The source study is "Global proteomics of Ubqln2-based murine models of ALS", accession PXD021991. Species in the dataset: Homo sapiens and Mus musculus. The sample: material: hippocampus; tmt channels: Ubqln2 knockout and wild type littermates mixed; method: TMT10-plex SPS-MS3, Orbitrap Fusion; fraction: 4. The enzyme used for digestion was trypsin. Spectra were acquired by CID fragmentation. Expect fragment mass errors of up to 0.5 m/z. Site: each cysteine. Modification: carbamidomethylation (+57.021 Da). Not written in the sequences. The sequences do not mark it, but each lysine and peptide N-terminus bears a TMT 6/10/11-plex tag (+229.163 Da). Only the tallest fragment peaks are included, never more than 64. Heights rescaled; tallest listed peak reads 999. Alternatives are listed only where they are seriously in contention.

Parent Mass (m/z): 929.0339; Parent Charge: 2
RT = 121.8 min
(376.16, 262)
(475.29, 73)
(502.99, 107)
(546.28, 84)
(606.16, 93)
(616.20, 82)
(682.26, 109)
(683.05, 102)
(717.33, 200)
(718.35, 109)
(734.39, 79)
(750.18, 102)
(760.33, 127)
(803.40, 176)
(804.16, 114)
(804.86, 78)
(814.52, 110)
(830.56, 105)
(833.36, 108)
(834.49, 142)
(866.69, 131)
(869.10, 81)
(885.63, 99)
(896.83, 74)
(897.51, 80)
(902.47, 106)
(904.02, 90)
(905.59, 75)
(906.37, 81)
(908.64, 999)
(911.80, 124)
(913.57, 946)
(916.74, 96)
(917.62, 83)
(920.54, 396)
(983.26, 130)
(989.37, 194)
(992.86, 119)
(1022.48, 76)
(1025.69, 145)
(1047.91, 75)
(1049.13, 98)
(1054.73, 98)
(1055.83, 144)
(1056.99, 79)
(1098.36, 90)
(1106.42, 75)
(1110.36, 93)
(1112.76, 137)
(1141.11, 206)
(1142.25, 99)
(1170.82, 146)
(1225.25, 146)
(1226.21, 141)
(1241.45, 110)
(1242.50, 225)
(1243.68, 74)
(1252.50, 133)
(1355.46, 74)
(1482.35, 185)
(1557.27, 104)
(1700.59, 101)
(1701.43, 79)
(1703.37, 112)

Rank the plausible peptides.
ATTLGSYTVQMVK
Est. probability: 0.99

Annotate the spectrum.
376.16: y1, 606.16: y3, 616.20: b4, 717.33: y4-NH3, 718.35: y4-NH3 isotope, 734.39: y4, 760.33: b6, 833.36: y5, 905.59: b7-H2O, 1241.45: y9

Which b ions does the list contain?
b4 and b6.

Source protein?
UPF0606 protein KIAA1549L (KIAA1549L, Q6ZVL6, Homo sapiens), residues 1104 to 1116 (other genes whose proteins hold it: 2).